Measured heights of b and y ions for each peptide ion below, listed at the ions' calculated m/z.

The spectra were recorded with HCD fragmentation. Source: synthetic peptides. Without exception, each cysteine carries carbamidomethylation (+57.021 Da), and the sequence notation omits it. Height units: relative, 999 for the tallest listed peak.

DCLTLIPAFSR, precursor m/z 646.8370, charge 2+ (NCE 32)
175.119 40 y1
262.151 20 y2
276.065 480 b2
389.149 110 b3
409.219 10 y3
480.257 20 y4
490.197 120 b4
577.309 999 y5
603.281 50 b5
690.393 400 y6
803.477 350 y7
904.525 539 y8
1017.609 210 y9

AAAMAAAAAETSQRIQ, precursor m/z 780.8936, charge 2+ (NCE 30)
143.081 120 b2
147.076 240 y1
214.119 559 b3
260.160 90 y2
345.159 390 b4
416.196 490 b5
416.262 170 y3
487.233 529 b6
544.320 100 y4
558.270 420 b7
629.308 270 b8
631.352 270 y5
651.317 30 b14²⁺
700.345 90 b9
732.400 450 y6
861.442 529 y7
932.480 909 y8
1003.517 999 y9
1074.554 779 y10
1145.591 669 y11
1216.628 390 y12
1301.627 100 b14
1347.669 40 y13
1414.711 60 b15

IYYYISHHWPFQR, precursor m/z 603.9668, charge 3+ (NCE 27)
175.119 20 y1
277.155 220 b2
435.722 30 y6²⁺
440.218 40 b3
504.252 30 y7²⁺
547.299 200 y4
547.768 70 y8²⁺
603.281 10 b4
604.310 330 y9²⁺
632.301 20 b9²⁺
685.841 250 y10²⁺
733.378 90 y5
767.373 999 y11²⁺
848.905 330 y12²⁺
870.437 60 y6
1007.496 10 y7
1077.515 20 b8
1094.528 20 y8

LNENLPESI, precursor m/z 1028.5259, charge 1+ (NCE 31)
132.102 20 y1
219.134 60 y2
228.134 270 b2
348.177 40 y3
357.177 250 b3
445.229 999 y4
471.220 490 b4
558.313 110 y5
584.304 440 b5
681.357 30 b6